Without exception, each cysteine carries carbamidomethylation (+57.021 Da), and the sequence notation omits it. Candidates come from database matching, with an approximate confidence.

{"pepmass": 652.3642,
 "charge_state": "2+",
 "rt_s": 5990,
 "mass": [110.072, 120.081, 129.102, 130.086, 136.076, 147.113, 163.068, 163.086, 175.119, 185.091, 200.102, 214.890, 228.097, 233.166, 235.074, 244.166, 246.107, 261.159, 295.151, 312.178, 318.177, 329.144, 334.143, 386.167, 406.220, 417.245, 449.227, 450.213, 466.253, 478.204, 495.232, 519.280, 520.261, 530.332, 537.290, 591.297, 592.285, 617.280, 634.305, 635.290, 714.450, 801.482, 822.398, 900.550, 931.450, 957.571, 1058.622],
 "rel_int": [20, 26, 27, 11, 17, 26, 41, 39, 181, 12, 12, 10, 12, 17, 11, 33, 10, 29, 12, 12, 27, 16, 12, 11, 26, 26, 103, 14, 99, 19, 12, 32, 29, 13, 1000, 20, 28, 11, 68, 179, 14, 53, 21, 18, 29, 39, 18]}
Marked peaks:
y1: 147.113
y2: 261.159
y3: 318.177
y4: 417.245
y5: 530.332
y7: 714.450
y8: 801.482
y9: 900.550
y10: 957.571
y11: 1058.622
b3: 246.107
y1-H2O: 129.102
y1-NH3: 130.086
b3-H2O: 228.097
b4-H2O: 329.144
b5-H2O: 386.167
Top candidate: SGTTGVSALIVGNK - fairly high, 90%
Theoretical neutral mass: 1302.7143 Da
Matched intensity: 14%
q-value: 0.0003
Source protein: Protein phosphatase 1F (PPM1F, A0A8V0ZS02)
Position in protein: 237-250
Taxon: Gallus gallus
Precursor neutral mass: 1302.714 Da
Order not shown by the fragments: S1-T3, A8-L9

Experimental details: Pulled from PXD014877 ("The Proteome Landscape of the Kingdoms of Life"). Sample conditions: organism: Gallus gallus; fraction: high-pH fraction 7. Protease: trypsin. Fragment spectra were generated by HCD and measured on Q Exactive.